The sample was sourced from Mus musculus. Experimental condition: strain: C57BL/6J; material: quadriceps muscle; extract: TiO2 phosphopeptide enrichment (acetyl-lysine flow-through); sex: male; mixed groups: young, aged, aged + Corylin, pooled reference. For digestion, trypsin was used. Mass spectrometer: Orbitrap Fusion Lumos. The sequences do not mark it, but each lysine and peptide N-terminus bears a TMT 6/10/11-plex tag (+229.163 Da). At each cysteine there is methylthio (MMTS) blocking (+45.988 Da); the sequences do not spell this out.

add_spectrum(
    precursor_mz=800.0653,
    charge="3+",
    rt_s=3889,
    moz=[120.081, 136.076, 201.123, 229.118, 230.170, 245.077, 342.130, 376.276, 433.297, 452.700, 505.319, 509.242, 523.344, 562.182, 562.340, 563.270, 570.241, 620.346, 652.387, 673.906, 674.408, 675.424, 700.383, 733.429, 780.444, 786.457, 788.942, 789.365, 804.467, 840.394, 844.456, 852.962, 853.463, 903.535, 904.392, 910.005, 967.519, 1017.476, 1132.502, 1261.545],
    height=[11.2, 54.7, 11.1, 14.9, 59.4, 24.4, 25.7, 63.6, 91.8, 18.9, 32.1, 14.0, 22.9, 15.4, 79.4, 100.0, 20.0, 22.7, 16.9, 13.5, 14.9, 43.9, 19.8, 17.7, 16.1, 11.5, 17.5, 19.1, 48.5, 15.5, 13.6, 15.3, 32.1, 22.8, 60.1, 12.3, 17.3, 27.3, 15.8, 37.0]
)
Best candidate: N[Deamidated]AM[Oxidation]PEDIDEYAVEIEGK (very high)
Intensity explained: 71%
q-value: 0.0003
Organism: Mus musculus
Measured neutral mass: 2397.174 Da
Residues whose order the peaks leave open: N1-M3, P4-E5, Y10-A11
Peak identities: 136.076: immonium Y | 201.123: internal DI-28 | 229.118: internal DI | 230.170: whole tag | 245.077: internal ED | 342.130: internal PED | 376.276: y1 | 433.297: y2 | 562.340: y3 | 563.270: b3 | 570.241: internal PEDID | 675.424: y4 | 786.457: y5-18 | 789.365: b5 | 804.467: y5 | 840.394: b6-64 | 903.535: y6 | 904.392: b6 | 1017.476: b7 | 1132.502: b8 | 1261.545: b9